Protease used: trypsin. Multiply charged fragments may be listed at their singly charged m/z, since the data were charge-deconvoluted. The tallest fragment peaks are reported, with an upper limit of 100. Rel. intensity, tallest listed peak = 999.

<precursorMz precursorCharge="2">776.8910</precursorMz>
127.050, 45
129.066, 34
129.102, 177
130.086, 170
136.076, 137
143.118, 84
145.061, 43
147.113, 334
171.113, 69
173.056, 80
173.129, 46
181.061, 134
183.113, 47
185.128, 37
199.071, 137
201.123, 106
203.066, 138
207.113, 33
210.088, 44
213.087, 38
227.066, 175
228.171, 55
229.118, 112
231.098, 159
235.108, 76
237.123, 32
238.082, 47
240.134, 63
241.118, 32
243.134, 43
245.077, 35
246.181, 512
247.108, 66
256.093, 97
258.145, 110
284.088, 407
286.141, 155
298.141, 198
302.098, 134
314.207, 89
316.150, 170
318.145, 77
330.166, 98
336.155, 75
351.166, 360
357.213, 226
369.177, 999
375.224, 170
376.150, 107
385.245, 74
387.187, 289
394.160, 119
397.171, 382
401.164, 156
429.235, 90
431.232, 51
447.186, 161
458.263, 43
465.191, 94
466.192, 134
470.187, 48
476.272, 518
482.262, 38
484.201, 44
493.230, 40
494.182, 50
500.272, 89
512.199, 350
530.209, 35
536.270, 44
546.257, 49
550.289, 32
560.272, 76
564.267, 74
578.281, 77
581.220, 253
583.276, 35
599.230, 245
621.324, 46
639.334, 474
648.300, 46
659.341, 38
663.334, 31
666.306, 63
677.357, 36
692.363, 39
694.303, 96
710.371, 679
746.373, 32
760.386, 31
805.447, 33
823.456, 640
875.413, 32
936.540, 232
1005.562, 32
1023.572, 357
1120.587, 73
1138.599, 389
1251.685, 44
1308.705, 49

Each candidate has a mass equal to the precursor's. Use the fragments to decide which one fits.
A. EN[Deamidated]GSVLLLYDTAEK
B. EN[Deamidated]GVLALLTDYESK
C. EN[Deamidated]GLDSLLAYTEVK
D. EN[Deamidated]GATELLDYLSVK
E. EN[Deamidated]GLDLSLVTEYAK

Which one? C, EN[Deamidated]GLDSLLAYTEVK. Ion matches (b and y): 5 for A, 6 for B, 15 for C, 6 for D and 10 for E.

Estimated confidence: very strong
Annotated peaks: 129.10 is y1-H2O+ | 130.09 is y1-NH3+ | 136.08 is immonium Y | 143.12 is int(GL-CO) | 145.06 is int(N[Deamidated]G-CO) | 147.11 is y1+ | 171.11 is int(GL) | 173.06 is int(N[Deamidated]G) | 173.13 is int(SL-CO) | 183.11 is int(SL-H2O) | 185.13 is int(LA) | 201.12 is int(SL) | 203.07 is int(DS) | 207.11 is int(AY-CO) | 213.09 is int(TE-H2O) | 227.07 is b2-H2O+ | 228.17 is y2-H2O+ | 229.12 is int(LD) | 231.10 is int(TE) | 235.11 is int(AY) | 245.08 is b2+ | 246.18 is y2+ | 284.09 is b3-H2O+ | 286.14 is int(N[Deamidated]GL) | 298.14 is int(LDS-H2O) | 302.10 is b3+ | 314.21 is int(SLL) | 316.15 is int(LDS) | 318.15 is int(AYT-H2O) | 330.17 is int(TEV) | 336.16 is int(AYT) | 357.21 is y3-H2O+ | 375.22 is y3+ | 376.15 is int(YTE-H2O) | 385.25 is int(SLLA) | 394.16 is int(YTE) | 397.17 is b4-H2O+ | 401.16 is int(N[Deamidated]GLD) | 429.24 is int(LDSL) | 458.26 is y4-H2O+ | 476.27 is y4+ | 493.23 is int(YTEV) | 512.20 is b5-H2O+ | 530.21 is b5+ | 599.23 is b6-H2O+ | 621.32 is y5-H2O+ | 639.33 is y5+ | 692.36 is y6-H2O+ | 710.37 is y6+ | 805.45 is y7-H2O+ | 823.46 is y7+ | 936.54 is y8+ | 1005.56 is y9-H2O+ | 1023.57 is y9+ | 1120.59 is y10-H2O+ | 1138.60 is y10+ | 1251.69 is y11+ | 1308.71 is y12+